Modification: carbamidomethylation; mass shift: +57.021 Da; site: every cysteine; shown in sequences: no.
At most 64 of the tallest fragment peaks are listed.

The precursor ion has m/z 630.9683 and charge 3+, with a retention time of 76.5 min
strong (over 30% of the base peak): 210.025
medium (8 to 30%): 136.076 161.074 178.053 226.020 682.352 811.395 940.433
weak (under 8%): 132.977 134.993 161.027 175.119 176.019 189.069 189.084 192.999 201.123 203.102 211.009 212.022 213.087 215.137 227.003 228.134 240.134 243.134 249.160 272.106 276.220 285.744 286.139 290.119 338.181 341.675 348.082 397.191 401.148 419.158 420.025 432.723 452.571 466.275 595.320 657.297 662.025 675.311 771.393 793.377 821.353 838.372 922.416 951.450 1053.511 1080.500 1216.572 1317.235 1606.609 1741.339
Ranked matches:
  GMTEKQYLEESEKYR, probability 0.99
Elemental formula: C81H127N21O29S
Matched intensity: 41%
Protein: Ribosomal protein L11, putative (LtaPh_2722900, A0A640KJI4)
Assignments:
mz,ion
175.119,y1
338.181,y2
466.275,y3
595.320,y4
682.352,y5
341.675,y5^2
811.395,y6
940.433,y7
1053.511,y8
1216.572,y9
189.069,b2
290.119,b3
419.158,b4
675.311,b6
838.372,b7
951.450,b8
1080.500,b9
793.377,y6-H2O
397.191,y6-H2O^2
922.416,y7-H2O
272.106,b3-H2O
401.148,b4-H2O
657.297,b6-H2O
821.353,b7-NH3
161.074,a2
215.137,LE-CO internal
243.134,LE internal
136.076,imm. Y

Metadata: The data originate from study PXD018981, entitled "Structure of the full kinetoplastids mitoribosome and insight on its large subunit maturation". Species in the dataset: Leishmania tarentolae and Trypanosoma cruzi cruzi. Proteins were proteolysed with trypsin. Spectra were acquired on Q Exactive.